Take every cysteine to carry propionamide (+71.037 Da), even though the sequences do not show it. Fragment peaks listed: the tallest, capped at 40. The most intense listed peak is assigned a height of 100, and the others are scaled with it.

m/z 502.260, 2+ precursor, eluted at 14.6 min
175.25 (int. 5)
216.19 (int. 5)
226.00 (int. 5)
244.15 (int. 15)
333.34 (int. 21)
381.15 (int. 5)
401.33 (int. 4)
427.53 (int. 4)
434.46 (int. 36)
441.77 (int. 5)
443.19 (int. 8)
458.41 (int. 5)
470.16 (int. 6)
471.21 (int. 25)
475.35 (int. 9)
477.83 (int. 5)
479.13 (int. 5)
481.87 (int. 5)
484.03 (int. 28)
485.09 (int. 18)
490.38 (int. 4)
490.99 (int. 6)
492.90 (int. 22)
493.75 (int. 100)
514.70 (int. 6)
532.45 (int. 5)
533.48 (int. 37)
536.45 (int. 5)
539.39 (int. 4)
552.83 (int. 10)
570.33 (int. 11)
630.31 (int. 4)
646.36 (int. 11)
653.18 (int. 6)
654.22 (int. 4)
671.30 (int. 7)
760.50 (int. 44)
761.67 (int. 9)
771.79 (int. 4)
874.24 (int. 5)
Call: NENLVTGTR (0.99)
Elemental formula: C40H70N14O16; Calculated mass: 1002.5094 Da; Backbone bonds with an ion: 6 of 8; Organism: Eubacterium maltosivorans; Stretches of unproven order: N1-E2, G7-T8
Labelled peaks: p-H2O^2+ at 493.75, y7 at 760.50, y5 at 533.48, y4 at 434.46, b4 at 471.21, y3 at 333.34, b2 at 244.15, b5 at 570.33, y6 at 646.36, y7 isotope at 761.67, a4 at 443.19, b6 at 671.30, a2 at 216.19, b2-H2O at 226.00, y1 at 175.25

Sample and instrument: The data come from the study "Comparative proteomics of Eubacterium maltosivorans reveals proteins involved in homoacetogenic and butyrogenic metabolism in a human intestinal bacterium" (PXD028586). The sample derives from Eubacterium maltosivorans. Experimental condition: material: cells; time: late exponential phase. Digest: trypsin. Fragmentation: CID; instrument: LTQ Orbitrap. Low-resolution MS/MS; allow 0.5 m/z on fragment masses.